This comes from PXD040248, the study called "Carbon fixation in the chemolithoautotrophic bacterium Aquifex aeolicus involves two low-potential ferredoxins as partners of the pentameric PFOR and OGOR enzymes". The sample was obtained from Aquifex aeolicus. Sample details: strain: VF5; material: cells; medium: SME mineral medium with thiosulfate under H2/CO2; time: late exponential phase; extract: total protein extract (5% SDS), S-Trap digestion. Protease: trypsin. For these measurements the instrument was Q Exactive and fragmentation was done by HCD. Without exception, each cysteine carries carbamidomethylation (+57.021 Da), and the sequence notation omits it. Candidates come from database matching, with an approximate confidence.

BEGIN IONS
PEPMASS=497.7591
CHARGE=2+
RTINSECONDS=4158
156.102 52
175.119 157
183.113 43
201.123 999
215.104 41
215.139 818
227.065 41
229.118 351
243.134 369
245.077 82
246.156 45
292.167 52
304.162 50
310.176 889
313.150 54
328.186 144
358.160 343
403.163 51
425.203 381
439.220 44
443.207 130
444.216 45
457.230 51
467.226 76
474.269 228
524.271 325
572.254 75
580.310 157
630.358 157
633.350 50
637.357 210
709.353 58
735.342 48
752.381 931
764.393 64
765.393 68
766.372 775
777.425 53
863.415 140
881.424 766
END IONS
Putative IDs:
  IEDIVDYK	99%
Bonds covered: 6 of 7
Protein match: nicotinamidase (pncA, O67117)
Position in protein: 190-197
Species: Aquifex aeolicus
Residues the ladder does not order: Y7-K8
Ion assignments: 310.176 -> y2 +YK, 425.203 -> y3 +D, 524.271 -> y4 +V, 637.357 -> y5 +I, 752.381 -> y6 +D, 881.424 -> y7 +E, 243.134 -> b2 +IE, 358.160 -> b3 +D, 292.167 -> y2-H2O, 863.415 -> y7-H2O, 215.139 -> a2, 201.123 -> int(DI-CO), 215.104 -> int(VD), 227.065 -> int(ED-H2O), 229.118 -> int(DI), 245.077 -> int(ED), 328.186 -> int(DIV), 457.230 -> int(EDIV)